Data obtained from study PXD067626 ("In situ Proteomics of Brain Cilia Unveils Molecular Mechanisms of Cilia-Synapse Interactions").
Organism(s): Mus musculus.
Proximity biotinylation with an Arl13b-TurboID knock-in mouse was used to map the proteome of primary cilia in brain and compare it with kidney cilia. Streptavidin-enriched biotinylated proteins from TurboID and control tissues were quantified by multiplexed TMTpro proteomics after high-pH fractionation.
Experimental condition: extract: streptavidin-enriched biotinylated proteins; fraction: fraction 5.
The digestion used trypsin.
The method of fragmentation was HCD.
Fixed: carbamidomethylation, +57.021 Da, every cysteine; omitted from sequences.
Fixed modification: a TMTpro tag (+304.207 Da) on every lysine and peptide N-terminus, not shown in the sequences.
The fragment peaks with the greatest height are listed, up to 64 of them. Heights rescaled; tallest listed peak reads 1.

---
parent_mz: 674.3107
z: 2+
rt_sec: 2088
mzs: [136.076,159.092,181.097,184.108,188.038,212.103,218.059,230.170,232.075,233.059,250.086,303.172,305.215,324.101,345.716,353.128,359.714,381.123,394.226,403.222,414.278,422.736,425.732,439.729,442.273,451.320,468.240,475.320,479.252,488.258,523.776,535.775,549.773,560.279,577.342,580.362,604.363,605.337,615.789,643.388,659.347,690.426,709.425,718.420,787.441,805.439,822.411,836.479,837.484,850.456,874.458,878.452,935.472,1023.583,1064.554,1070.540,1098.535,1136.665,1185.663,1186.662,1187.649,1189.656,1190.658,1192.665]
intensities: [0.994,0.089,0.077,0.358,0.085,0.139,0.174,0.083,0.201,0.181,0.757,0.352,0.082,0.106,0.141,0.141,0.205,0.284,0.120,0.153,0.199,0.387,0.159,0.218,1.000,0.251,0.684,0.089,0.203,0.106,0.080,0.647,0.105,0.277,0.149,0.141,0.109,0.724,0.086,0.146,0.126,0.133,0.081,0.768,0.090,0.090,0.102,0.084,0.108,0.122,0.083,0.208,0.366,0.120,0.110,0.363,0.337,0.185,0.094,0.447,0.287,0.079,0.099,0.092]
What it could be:
1. HYLCGYCA, very high, 98%
Modified residues: only the fixed ones; Precursor mass error: -0.3 ppm; Intensity explained: 53%; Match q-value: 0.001; Protein match: Mitochondrial nicotinamide adenine dinucleotide transporter SLC25A51 (Slc25a51, Q5HZI9); Protein's organism: Mus musculus; Observed mass: 1346.607 Da; Peptide ends: one end was not made by the enzyme
Peak labels:
m/z 136.076: immonium Y
m/z 218.059: int. CG
m/z 232.075: y2-H2O
m/z 250.086: y2
m/z 305.215: cleaved tag
m/z 324.101: int. YC
m/z 381.123: int. CGY
m/z 414.278: a1
m/z 439.729: b4 2+
m/z 442.273: b1
m/z 468.240: b5 2+
m/z 549.773: b6 2+
m/z 577.342: a2
m/z 605.337: b2
m/z 690.426: a3
m/z 718.420: b3
m/z 850.456: a4
m/z 878.452: b4
m/z 935.472: b5
m/z 1070.540: a6
m/z 1098.535: b6